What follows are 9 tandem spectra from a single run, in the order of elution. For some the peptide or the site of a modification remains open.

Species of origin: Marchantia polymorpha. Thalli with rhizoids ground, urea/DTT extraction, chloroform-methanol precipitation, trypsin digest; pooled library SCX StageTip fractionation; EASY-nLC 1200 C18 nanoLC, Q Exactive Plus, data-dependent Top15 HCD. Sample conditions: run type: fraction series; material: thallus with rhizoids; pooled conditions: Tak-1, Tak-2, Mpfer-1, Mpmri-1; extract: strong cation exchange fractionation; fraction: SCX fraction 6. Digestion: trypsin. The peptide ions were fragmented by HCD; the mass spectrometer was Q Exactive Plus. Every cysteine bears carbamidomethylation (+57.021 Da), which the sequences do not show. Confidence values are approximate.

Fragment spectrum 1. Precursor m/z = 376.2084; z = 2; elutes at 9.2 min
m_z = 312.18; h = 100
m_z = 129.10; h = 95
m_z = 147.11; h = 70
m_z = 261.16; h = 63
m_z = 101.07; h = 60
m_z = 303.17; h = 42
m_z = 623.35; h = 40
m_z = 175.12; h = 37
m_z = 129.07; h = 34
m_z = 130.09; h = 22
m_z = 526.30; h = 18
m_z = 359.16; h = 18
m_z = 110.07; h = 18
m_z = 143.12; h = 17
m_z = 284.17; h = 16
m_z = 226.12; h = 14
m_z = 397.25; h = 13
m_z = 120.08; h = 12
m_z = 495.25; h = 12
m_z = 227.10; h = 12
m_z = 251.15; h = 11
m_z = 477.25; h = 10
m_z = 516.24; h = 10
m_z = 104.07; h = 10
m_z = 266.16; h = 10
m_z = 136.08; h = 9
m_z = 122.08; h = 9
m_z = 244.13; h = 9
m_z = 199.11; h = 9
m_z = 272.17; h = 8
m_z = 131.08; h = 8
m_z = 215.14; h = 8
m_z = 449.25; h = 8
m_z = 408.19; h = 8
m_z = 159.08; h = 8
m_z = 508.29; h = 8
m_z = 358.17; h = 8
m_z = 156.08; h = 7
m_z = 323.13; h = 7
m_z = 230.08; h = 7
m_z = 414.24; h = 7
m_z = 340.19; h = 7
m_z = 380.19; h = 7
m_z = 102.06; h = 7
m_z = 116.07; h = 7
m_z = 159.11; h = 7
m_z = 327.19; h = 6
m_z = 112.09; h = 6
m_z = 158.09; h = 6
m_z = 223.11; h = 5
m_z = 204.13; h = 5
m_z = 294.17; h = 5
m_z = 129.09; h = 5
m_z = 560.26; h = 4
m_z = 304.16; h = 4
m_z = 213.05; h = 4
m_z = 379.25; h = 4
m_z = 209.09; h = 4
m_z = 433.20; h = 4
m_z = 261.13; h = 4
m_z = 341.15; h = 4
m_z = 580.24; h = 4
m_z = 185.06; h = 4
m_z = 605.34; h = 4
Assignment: GAPELHK [strong, 85%]; something else [very weak, 15%]
Assigned peaks:
m/z 101.07: a2
m/z 102.06: imm E
m/z 110.07: imm H
m/z 129.07: b2
m/z 129.10: y1-H2O
m/z 130.09: y1-NH3
m/z 147.11: y1
m/z 199.11: internal-PE-CO
m/z 209.09: internal-PE-H2O
m/z 226.12: b3
m/z 227.10: internal-PE
m/z 251.15: internal-LH
m/z 266.16: y2-H2O
m/z 284.17: y2
m/z 303.17: y5-H2O^2
m/z 312.18: y5^2
m/z 340.19: internal-PEL
m/z 379.25: y3-H2O
m/z 380.19: internal-ELH
m/z 397.25: y3
m/z 477.25: internal-PELH
m/z 508.29: y4-H2O
m/z 526.30: y4
m/z 605.34: y5-H2O
m/z 623.35: y5

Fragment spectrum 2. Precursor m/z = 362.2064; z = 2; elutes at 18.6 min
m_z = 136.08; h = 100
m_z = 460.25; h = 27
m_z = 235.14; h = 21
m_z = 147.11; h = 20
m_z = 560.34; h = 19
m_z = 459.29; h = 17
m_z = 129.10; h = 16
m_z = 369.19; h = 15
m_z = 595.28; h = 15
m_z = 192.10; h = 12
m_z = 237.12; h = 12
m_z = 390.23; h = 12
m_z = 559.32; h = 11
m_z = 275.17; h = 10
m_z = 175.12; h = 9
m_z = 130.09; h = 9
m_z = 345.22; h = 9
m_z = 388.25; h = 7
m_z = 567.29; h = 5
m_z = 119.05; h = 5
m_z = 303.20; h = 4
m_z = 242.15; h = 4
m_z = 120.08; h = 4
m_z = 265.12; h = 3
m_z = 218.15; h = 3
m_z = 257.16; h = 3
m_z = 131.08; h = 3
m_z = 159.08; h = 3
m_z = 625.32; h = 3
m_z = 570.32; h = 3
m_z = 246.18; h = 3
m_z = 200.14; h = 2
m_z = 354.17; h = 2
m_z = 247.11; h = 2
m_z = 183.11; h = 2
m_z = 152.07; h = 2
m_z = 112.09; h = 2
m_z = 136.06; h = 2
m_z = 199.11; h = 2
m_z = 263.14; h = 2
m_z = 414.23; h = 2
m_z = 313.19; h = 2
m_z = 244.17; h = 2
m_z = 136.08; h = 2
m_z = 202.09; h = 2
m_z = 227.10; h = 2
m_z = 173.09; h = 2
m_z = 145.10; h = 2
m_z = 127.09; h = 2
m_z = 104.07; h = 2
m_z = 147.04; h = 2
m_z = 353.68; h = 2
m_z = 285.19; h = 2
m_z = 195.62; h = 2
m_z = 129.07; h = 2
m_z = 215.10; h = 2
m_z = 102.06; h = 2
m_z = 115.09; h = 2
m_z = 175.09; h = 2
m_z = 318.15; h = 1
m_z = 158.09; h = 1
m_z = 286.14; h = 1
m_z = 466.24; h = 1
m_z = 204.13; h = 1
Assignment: YTALGAK [very strong, 98%]
Assigned peaks:
m/z 129.07: internal-GA
m/z 129.10: y1-H2O
m/z 130.09: y1-NH3
m/z 136.08: imm Y
m/z 145.10: internal-TA-CO
m/z 147.11: y1
m/z 173.09: internal-TA
m/z 200.14: y2-H2O
m/z 218.15: y2
m/z 237.12: a2
m/z 242.15: internal-ALG
m/z 247.11: b2-H2O
m/z 257.16: y3-H2O
m/z 265.12: b2
m/z 275.17: y3
m/z 313.19: internal-ALGA
m/z 318.15: b3-H2O
m/z 388.25: y4
m/z 459.29: y5
m/z 560.34: y6

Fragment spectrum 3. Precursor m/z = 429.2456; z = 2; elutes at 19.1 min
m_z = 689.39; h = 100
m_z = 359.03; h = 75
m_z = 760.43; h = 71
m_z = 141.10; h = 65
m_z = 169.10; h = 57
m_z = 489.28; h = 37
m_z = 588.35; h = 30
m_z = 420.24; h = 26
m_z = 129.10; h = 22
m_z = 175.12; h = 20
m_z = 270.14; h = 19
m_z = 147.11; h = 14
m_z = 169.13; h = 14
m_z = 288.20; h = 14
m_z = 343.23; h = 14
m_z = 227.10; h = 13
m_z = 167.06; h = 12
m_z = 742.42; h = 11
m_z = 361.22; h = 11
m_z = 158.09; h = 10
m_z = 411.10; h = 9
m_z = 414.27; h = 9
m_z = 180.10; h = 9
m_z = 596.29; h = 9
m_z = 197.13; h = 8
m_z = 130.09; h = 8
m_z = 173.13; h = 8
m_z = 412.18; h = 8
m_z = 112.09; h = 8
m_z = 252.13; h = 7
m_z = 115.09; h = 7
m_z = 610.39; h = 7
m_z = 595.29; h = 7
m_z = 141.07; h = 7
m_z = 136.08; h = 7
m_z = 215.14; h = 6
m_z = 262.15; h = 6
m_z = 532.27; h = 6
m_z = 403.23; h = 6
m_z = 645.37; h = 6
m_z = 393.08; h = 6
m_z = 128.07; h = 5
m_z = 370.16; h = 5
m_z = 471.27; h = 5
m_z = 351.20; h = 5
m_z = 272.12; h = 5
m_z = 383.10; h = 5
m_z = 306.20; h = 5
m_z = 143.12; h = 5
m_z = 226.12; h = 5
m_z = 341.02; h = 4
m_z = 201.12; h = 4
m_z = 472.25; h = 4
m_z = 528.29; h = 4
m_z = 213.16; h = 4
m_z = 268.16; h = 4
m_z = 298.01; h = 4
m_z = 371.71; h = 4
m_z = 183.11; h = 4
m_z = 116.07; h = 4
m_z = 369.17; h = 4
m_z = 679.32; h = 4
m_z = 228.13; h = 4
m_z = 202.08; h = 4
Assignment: PATVQVSR [strong, 90%]
Assigned peaks:
m/z 112.09: imm R-NH3
m/z 141.10: a2
m/z 158.09: y1-NH3
m/z 169.10: b2
m/z 173.13: internal-TV-CO
m/z 175.12: y1
m/z 183.11: internal-TV-H2O
m/z 201.12: internal-TV
m/z 228.13: internal-VQ
m/z 252.13: b3-H2O
m/z 262.15: y2
m/z 270.14: b3
m/z 351.20: b4-H2O
m/z 361.22: y3
m/z 371.71: y7-H2O^2
m/z 420.24: precursor-H2O^2
m/z 471.27: y4-H2O
m/z 472.25: y4-NH3
m/z 489.28: y4
m/z 588.35: y5
m/z 689.39: y6
m/z 742.42: y7-H2O
m/z 760.43: y7

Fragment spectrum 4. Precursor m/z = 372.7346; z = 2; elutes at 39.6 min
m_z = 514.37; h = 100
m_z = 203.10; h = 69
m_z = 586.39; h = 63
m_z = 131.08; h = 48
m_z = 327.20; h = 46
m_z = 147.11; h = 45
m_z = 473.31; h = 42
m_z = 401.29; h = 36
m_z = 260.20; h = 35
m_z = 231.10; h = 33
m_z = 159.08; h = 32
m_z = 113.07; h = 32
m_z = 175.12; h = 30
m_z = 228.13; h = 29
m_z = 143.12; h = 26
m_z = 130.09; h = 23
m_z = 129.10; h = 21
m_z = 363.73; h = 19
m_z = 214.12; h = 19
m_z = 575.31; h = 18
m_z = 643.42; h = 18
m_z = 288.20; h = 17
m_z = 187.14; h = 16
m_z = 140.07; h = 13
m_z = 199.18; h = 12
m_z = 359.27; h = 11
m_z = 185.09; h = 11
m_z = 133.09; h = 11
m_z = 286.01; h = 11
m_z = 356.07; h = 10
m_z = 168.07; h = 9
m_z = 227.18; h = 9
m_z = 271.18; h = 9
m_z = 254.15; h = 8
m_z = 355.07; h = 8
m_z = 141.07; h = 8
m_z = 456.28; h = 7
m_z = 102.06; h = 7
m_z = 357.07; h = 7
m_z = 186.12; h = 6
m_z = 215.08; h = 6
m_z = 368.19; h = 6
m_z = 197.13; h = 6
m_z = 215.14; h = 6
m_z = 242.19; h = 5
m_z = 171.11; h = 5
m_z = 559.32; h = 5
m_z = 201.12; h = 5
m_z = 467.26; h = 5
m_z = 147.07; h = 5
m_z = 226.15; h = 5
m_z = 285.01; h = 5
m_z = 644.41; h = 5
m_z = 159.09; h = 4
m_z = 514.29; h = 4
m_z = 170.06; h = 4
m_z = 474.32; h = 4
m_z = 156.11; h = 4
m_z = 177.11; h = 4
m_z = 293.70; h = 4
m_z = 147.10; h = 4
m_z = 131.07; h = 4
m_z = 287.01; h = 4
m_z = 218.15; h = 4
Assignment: GTLNVLK [moderate, 80%]; something else [very weak, 20%]
Assigned peaks:
m/z 129.10: y1-H2O
m/z 130.09: y1-NH3
m/z 131.08: a2
m/z 141.07: b2-H2O
m/z 147.11: y1
m/z 159.08: b2
m/z 242.19: y2-H2O
m/z 254.15: b3-H2O
m/z 260.20: y2
m/z 293.70: y5^2
m/z 327.20: internal-LNV
m/z 363.73: precursor-H2O^2
m/z 368.19: b4-H2O
m/z 456.28: y4-NH3
m/z 467.26: b5-H2O
m/z 473.31: y4
m/z 586.39: y5

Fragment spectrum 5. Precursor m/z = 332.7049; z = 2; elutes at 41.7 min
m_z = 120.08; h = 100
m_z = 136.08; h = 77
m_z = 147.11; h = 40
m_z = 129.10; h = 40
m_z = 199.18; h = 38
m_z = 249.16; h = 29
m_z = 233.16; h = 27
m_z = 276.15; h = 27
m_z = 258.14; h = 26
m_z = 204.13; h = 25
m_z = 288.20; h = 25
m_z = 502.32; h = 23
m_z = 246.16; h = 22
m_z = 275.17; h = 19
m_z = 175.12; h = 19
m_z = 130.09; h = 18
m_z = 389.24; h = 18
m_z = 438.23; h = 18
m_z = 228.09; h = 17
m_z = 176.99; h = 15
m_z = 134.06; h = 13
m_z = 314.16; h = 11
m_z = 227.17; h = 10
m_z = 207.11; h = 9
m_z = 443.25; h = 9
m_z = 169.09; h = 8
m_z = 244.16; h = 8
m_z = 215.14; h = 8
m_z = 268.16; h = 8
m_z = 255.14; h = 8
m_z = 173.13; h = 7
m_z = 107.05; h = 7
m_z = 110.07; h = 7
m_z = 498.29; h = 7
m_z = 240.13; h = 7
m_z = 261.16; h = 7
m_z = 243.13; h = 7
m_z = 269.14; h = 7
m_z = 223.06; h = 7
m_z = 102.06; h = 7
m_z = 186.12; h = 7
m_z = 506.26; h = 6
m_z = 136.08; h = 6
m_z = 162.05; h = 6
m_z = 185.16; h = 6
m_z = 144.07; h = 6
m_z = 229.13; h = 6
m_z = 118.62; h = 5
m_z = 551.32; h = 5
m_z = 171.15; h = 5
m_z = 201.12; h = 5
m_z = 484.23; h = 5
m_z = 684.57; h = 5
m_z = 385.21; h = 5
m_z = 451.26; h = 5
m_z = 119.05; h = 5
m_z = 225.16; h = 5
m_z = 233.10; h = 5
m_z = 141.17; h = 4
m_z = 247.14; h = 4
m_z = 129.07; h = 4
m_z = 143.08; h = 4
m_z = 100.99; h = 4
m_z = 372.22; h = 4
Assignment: none found

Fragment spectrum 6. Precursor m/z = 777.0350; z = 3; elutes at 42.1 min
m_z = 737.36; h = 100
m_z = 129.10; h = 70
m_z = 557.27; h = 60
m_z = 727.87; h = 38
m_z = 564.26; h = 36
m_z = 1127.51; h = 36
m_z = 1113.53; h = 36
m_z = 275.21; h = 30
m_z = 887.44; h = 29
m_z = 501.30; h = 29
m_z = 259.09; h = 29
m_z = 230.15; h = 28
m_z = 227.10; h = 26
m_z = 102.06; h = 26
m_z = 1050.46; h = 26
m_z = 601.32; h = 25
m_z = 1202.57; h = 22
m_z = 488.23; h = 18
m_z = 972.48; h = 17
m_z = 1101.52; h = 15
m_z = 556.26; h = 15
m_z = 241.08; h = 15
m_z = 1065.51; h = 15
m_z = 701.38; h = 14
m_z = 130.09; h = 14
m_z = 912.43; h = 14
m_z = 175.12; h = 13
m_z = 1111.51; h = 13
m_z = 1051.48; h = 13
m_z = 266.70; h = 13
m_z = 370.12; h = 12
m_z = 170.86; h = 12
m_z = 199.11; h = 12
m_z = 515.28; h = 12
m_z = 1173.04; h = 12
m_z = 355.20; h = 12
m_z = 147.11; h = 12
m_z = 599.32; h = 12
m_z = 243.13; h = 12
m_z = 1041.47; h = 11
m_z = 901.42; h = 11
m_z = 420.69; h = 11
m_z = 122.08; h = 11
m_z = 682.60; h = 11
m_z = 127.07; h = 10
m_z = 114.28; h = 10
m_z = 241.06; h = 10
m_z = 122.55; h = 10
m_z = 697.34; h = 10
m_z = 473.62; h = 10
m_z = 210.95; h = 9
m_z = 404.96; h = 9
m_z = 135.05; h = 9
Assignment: unidentified

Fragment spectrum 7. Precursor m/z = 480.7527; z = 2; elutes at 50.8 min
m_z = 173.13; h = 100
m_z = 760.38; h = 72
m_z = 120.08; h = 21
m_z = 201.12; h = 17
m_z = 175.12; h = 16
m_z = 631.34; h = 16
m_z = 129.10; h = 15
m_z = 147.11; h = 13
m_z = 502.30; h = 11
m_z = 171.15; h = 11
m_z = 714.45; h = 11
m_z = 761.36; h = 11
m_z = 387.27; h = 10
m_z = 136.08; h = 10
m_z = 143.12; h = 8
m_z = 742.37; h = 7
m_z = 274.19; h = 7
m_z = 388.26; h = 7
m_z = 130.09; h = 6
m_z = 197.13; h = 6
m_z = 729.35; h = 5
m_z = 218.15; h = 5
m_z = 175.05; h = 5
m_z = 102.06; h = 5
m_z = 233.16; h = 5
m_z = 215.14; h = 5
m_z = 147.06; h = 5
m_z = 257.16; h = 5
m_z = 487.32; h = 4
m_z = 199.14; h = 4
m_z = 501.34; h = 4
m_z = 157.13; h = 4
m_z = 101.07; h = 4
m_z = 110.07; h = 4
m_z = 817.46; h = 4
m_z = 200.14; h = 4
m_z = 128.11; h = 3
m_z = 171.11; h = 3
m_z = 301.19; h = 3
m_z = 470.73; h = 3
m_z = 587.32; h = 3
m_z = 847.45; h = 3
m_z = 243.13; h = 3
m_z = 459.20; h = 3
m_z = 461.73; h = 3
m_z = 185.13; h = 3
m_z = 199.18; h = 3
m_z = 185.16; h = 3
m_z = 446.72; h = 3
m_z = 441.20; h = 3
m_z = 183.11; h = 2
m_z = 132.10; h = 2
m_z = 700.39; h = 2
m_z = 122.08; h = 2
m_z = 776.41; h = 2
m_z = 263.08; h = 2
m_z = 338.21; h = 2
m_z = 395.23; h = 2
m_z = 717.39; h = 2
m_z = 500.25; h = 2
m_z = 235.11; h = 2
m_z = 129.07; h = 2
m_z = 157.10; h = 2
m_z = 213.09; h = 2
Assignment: SIEEDIVR [very strong, 98%]
Assigned peaks:
m/z 102.06: imm E
m/z 173.13: a2
m/z 175.12: y1
m/z 183.11: b2-H2O
m/z 201.12: b2
m/z 215.14: internal-IE-CO
m/z 243.13: internal-IE
m/z 257.16: y2-NH3
m/z 274.19: y2
m/z 387.27: y3
m/z 441.20: b4-H2O
m/z 459.20: b4
m/z 502.30: y4
m/z 631.34: y5
m/z 742.37: y6-H2O
m/z 760.38: y6

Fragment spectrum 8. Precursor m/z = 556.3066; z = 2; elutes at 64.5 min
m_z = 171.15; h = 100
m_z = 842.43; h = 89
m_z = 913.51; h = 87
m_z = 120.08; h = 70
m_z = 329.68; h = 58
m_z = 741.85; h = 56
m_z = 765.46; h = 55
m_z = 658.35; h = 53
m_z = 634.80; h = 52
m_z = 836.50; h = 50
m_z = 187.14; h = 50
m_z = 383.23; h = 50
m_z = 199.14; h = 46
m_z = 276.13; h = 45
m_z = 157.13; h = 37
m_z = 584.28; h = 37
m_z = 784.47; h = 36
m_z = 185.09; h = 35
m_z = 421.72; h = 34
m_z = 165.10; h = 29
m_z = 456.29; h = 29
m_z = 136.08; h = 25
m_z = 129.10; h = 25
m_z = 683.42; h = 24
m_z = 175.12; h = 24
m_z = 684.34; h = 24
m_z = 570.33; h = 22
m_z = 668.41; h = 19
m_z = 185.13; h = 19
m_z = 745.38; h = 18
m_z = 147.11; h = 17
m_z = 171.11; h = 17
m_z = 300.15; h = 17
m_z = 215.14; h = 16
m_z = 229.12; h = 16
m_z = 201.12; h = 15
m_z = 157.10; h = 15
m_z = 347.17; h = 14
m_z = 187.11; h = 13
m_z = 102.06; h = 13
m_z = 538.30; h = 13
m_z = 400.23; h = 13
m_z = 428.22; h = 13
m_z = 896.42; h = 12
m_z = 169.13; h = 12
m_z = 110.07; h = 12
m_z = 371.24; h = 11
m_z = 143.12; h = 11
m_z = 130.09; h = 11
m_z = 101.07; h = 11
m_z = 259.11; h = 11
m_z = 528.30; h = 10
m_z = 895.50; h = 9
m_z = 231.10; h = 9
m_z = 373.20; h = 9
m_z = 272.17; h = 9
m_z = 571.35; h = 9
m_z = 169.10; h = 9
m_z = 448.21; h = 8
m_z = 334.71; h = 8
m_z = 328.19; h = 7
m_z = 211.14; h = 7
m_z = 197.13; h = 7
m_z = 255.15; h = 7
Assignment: LGVPSPLSEGR [moderate, 80%]; something else [very weak, 20%]
Assigned peaks:
m/z 102.06: imm E
m/z 143.12: a2
m/z 171.11: b2
m/z 175.12: y1
m/z 329.68: y6^2
m/z 373.20: y7^2
m/z 421.72: y8^2
m/z 448.21: y4
m/z 658.35: y6
m/z 745.38: y7
m/z 842.43: y8
Likely co-fragmented peptide: VVETLNPLAR, 2+, precursor 556.33. Ions: b2 199.14, b3 328.19, y4 456.29, y5 570.33, y6 683.42, y7 784.47, y8 913.51

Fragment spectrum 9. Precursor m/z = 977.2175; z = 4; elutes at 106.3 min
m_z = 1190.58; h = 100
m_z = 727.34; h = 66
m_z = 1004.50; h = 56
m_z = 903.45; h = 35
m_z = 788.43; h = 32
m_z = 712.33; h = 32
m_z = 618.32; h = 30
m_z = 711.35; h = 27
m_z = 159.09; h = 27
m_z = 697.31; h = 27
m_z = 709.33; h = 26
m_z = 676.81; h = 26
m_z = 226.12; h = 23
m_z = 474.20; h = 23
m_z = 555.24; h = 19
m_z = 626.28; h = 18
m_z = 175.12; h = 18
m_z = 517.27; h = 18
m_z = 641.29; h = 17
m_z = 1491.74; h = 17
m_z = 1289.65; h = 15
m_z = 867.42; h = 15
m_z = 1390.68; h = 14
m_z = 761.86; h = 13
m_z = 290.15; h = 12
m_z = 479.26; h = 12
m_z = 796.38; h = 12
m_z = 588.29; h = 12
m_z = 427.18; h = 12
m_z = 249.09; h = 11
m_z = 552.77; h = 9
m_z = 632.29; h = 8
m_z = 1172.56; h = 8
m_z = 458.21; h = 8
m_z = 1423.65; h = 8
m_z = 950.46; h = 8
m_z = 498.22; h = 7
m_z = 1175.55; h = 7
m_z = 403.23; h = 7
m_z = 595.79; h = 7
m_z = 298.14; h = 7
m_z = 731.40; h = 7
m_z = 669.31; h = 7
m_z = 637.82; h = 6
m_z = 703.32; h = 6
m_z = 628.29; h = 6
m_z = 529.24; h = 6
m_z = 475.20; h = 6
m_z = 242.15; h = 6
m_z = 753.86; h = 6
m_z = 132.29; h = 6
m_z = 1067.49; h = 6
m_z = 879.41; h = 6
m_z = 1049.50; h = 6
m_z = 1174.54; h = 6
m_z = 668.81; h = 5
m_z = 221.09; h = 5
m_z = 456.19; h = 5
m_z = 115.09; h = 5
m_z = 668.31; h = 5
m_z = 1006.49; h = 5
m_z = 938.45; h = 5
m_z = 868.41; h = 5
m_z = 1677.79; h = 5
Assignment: unidentified
Seems to contain ions of: M[Oxidation]TPQPGVPAEEAGAAVAAESSTGTWTTVWTDGLTNLDR, 4+, precursor 976.72. Ions: y1 175.12, b2 249.09, y2 290.15, y3 403.23, b4 474.20, y4 517.27, y5 618.32, b7 727.34, y6 731.40, y7 788.43, y8 903.45, y9 1004.50, y10 1190.58, y11 1289.65, b15 1423.65, y13 1491.74